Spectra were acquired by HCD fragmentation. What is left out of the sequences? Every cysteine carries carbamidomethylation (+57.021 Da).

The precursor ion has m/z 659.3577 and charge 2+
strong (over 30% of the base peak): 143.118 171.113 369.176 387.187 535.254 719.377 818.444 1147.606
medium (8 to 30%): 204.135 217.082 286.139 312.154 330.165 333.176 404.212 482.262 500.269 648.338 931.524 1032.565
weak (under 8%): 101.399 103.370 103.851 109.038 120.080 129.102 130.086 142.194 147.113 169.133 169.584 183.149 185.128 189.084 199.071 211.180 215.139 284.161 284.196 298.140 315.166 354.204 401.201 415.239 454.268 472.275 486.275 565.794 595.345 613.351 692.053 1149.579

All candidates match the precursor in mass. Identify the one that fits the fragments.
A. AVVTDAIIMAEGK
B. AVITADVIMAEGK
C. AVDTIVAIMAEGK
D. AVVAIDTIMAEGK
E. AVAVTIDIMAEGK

Answer: C
The b and y ions that match come to 8 for A, 9 for B, 15 for C, 8 for D and 8 for E.

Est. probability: 99%
Matched peaks:
* 147.11 = y1
* 204.14 = y2
* 333.18 = y3
* 404.21 = y4
* 535.25 = y5
* 648.34 = y6
* 719.38 = y7
* 818.44 = y8
* 931.52 = y9
* 1032.57 = y10
* 1147.61 = y11
* 171.11 = b2
* 286.14 = b3
* 387.19 = b4
* 500.27 = b5
* 129.10 = y1-H2O
* 130.09 = y1-NH3
* 315.17 = y3-H2O
* 565.79 = y11-NH3^2
* 369.18 = b4-H2O
* 482.26 = b5-H2O
* 143.12 = a2
* 472.28 = a5
* 185.13 = int(AI)
* 199.07 = int(DT-H2O)
* 215.14 = int(TI)
* 217.08 = int(DT)
* 284.20 = int(IVA)
* 312.15 = int(DTI-H2O)
* 330.17 = int(DTI)
* 415.24 = int(VAIM)